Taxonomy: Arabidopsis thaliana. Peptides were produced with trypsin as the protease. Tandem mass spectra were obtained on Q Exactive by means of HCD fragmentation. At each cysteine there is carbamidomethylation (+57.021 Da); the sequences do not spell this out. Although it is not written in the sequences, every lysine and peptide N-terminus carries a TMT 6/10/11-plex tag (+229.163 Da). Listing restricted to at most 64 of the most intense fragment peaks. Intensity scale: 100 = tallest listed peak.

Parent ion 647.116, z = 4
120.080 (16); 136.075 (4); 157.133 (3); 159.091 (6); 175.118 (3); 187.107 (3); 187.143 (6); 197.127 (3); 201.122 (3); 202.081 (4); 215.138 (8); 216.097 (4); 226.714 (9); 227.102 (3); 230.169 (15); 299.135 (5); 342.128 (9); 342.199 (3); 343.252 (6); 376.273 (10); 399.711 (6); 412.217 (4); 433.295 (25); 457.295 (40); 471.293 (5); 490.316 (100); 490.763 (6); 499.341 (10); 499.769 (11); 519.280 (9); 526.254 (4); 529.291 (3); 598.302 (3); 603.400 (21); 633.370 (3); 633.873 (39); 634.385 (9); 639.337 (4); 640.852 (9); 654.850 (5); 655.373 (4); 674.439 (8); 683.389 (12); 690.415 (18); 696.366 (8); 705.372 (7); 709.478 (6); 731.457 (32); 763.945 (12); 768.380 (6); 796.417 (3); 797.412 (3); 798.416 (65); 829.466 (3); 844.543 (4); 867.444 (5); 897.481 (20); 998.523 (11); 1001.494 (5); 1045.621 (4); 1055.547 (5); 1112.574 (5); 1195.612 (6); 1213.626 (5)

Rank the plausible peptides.
1. LNPEDVTGGTITLSNIGAIGGK, probability 0.99

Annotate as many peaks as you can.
[(490.316, "y3"), (798.416, "b5"), (457.295, "b2"), (731.457, "y6"), (433.295, "y2"), (603.400, "y4"), (897.481, "b6"), (230.169, "intact tag"), (683.389, "b4"), (998.523, "b7"), (376.273, "y1"), (342.128, "int PED"), (674.439, "y5"), (215.138, "int TI"), (343.252, "b1"), (1195.612, "b10-H2O"), (187.143, "int TI-CO"), (1112.574, "b9"), (1055.547, "b8"), (1213.626, "b10"), (1045.621, "y9"), (202.081, "int SN"), (844.543, "y7"), (216.097, "int TGG"), (201.122, "int VT"), (197.127, "int TI-H2O"), (227.102, "int PE")]